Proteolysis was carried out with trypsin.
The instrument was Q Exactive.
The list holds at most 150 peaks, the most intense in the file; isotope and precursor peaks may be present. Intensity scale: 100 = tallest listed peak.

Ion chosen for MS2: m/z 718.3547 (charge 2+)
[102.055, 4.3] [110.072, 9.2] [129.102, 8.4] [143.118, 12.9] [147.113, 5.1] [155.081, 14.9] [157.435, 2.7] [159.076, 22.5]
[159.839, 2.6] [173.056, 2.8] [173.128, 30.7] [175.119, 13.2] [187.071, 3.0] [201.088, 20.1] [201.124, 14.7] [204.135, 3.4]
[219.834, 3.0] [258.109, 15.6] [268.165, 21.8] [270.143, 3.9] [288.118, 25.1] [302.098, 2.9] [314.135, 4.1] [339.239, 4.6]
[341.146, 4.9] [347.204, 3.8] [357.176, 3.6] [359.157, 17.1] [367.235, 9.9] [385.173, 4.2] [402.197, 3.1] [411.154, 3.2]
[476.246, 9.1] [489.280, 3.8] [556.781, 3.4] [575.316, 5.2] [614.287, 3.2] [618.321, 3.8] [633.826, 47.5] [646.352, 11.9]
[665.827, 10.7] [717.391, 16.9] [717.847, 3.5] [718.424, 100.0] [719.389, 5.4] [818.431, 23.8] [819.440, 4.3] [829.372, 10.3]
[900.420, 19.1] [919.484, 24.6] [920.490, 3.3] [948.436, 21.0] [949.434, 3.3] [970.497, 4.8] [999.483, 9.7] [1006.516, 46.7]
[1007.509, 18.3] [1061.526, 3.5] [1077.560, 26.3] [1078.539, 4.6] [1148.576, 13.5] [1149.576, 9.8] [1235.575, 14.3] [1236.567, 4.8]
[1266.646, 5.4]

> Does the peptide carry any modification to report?
No reportable modification.

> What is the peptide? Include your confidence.
TGEAASTTAAVEATR
Probability correct: 0.99
Alternative assignments: none in contention

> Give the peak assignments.
102.055 Imm-E; 159.076 b2; 175.119 y1; 258.109 internal-GEA; 288.118 b3; 341.146 b4-H2O; 347.204 y3; 359.157 b4; 476.246 y4; 575.316 y5; 646.352 y6; 818.431 y8; 819.440 y8 13C; 919.484 y9; 920.490 y9 13C; 1006.516 y10; 1077.560 y11
Probable second peptide in the scan: AVPGLVASQHSGEGK, charge 2, m/z 718.88; its peaks: 147.113 y1; 204.135 y2; 268.165 b3; 614.287 y6; 900.420 y9; 999.483 y10; 1266.646 y13